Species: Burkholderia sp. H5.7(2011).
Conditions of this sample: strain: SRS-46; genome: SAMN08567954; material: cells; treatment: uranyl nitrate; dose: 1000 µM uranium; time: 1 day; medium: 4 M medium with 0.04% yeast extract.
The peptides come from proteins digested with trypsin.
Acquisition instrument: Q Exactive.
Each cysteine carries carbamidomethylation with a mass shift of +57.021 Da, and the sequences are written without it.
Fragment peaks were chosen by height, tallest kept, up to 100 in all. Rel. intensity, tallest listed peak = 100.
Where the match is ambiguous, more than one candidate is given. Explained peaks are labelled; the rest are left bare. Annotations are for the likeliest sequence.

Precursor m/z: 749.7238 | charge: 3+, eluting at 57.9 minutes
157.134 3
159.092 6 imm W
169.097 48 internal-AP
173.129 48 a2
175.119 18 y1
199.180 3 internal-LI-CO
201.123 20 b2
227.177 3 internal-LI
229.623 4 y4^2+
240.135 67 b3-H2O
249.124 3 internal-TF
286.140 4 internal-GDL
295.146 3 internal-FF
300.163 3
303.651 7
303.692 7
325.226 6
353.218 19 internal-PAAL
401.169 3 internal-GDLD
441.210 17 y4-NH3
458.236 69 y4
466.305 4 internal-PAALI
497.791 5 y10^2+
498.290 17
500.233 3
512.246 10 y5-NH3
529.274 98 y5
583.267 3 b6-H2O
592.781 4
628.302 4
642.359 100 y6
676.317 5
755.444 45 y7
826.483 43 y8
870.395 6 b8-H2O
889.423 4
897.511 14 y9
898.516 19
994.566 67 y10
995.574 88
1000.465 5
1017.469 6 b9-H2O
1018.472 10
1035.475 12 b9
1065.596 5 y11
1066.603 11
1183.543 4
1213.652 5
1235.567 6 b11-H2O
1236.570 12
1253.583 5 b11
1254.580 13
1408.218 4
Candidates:
#1 TVGDLDWTFFAPAALIAPGER [99%]
Modified residues: none; Formula: C105H155N25O30; Precursor error: +5.5 ppm; Matched intensity: 77%; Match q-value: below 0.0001